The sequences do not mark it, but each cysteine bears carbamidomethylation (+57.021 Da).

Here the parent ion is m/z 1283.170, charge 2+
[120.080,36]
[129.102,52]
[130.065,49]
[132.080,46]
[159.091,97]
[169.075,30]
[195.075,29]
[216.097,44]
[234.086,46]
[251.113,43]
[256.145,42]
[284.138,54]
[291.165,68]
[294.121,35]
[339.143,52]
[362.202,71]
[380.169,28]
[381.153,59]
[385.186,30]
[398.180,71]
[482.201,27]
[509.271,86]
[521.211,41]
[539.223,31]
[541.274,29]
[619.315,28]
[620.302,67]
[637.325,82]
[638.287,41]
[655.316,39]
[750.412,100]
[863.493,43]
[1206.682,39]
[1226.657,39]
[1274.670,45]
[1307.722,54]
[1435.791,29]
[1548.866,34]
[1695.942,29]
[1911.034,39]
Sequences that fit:
1. NPWTGVSQFLQTSQKIIQFASGK | 0.99
From protein: Ethanolamine-phosphate cytidylyltransferase (PCYT2, Q99447)
Protein's organism: Homo sapiens
Marked peaks:
[120.080,36] <imm F>
[129.102,52] <y1-H2O>
[130.065,49] <unknown>
[132.080,46] <unknown>
[159.091,97] <imm W>
[169.075,30] <unknown>
[195.075,29] <b2-NH3>
[216.097,44] <int(SQ)>
[234.086,46] <unknown>
[251.113,43] <unknown>
[256.145,42] <int(PW-CO)>
[284.138,54] <int(PW)>
[291.165,68] <y3>
[294.121,35] <unknown>
[339.143,52] <unknown>
[362.202,71] <y4>
[380.169,28] <b3-H2O>
[381.153,59] <b3-NH3>
[385.186,30] <int(PWT)>
[398.180,71] <b3>
[482.201,27] <b4-NH3>
[509.271,86] <y5>
[521.211,41] <unknown>
[539.223,31] <b5-NH3>
[541.274,29] <int(PWTGV)>
[619.315,28] <y6-H2O>
[620.302,67] <y6-NH3>
[637.325,82] <y6>
[638.287,41] <b6-NH3>
[655.316,39] <b6>
[750.412,100] <y7>
[863.493,43] <y8>
[1206.682,39] <y11>
[1226.657,39] <unknown>
[1274.670,45] <precursor-NH3++>
[1307.722,54] <y12>
[1435.791,29] <y13>
[1548.866,34] <y14>
[1695.942,29] <y15>
[1911.034,39] <y17>

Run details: Sample species: Homo sapiens. Proteins were cut into peptides with trypsin. The data were collected using HCD fragmentation.